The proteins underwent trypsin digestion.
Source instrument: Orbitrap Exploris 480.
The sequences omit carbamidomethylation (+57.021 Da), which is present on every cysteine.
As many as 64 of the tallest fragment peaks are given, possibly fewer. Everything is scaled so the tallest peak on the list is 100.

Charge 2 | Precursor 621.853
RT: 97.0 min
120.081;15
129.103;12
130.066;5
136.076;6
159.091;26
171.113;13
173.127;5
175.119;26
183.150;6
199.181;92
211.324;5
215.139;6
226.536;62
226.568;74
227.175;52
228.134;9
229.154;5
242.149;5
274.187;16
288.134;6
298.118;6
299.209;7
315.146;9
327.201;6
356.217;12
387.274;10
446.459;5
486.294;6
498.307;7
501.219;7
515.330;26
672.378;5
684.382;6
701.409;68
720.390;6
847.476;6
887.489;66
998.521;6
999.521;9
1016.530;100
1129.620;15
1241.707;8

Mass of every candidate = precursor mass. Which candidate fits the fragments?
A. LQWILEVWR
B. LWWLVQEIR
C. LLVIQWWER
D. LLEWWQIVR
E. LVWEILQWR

D, namely LLEWWQIVR.

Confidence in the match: 0.99
Peak labels:
159.091	imm. W
175.119	y1
199.181	a2
227.175	b2
242.149	QI internal
274.187	y2
315.146	WQ internal
356.217	b3
387.274	y3
498.307	y4-NH3
515.330	y4
684.382	y5-NH3
701.409	y5
887.489	y6
998.521	y7-H2O
1016.530	y7
1129.620	y8